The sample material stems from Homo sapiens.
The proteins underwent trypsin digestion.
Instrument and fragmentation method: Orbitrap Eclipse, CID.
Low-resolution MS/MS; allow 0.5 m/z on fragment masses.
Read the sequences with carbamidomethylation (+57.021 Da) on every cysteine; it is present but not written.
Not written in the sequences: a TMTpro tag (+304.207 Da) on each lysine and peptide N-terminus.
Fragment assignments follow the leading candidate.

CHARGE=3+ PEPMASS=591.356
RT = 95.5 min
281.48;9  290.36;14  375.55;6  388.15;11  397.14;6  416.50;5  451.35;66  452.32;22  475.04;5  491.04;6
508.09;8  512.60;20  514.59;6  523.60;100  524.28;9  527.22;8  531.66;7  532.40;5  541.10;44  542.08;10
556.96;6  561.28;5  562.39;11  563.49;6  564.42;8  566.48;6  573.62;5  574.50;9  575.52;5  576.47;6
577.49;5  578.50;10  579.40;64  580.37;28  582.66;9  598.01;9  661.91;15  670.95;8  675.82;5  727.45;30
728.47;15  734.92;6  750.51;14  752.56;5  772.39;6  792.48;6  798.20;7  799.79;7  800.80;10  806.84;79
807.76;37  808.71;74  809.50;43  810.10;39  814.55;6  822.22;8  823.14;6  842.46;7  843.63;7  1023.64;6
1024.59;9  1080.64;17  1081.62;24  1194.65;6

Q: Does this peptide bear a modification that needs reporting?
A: No modifications to list.

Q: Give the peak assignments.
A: 416.50: b5++, 451.35: y1, 452.32: y1 M+1, 523.60: b7++, 562.39: y7-H2O++, 574.50: b2, 727.45: y3, 728.47: y3 M+1, 814.55: b5-NH3, 842.46: y4

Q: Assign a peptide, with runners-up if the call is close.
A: RLGSLVDEFK, 90%

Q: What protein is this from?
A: X-ray repair cross-complementing protein 6 (XRCC6, P12956), residues 517 to 526.

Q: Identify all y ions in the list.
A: y1, y3 and y4.